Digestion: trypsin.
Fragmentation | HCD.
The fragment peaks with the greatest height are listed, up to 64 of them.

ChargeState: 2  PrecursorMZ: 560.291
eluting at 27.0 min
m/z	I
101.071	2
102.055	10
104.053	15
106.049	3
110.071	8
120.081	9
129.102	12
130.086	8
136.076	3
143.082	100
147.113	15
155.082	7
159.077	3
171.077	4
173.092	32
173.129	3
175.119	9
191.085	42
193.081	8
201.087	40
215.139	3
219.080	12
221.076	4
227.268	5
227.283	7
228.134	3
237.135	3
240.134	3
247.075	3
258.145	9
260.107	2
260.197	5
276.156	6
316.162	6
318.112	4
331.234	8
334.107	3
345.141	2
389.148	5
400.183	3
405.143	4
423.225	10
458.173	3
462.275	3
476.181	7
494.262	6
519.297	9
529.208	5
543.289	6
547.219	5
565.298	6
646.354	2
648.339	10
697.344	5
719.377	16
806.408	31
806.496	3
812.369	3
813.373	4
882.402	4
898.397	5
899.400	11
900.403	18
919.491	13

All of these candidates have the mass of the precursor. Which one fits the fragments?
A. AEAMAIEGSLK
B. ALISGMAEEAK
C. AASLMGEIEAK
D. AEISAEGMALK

AEISAEGMALK, choice D.

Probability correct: 99%
Peak annotations: y1 at 147.11; y2 at 260.20; y3 at 331.23; y4 at 462.28; y5 at 519.30; y6 at 648.34; y7 at 719.38; y8 at 806.41; y9 at 919.49; b2 at 201.09; y1-H2O at 129.10; y1-NH3 at 130.09; y6-NH3^2 at 316.16; a2 at 173.09; int. GMA at 260.11; int. EGM at 318.11; int. SAEG at 345.14; int. AEGM at 389.15; imm E at 102.06; imm M at 104.05